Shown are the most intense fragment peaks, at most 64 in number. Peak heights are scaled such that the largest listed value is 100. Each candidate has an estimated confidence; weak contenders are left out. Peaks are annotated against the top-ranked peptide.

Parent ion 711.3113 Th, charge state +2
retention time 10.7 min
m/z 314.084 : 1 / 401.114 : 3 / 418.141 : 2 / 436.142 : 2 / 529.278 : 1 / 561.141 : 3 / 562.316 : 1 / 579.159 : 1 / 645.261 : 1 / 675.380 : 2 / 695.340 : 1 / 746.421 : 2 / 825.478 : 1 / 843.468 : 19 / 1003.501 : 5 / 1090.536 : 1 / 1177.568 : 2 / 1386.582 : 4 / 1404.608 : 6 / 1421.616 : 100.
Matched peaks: y6 675.380, y7 746.421, y8 843.468, y9 1003.501, y10 1090.536, y11 1177.568, b5 579.159, b3-H2O 314.084, b4-H2O 401.114, b5-H2O 561.141, precursor 1421.616
Best hit: C[Pyro-carbamidomethyl]TSSC[Carbamidomethyl]PANQTGKK
Probability: 0.75
Measured neutral mass: 1420.608 Da

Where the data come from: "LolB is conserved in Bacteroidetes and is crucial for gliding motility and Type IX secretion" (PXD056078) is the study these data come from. The analysed material came from Flavobacterium johnsoniae. Proteins were proteolysed with trypsin. Instrument | timsTOF Pro.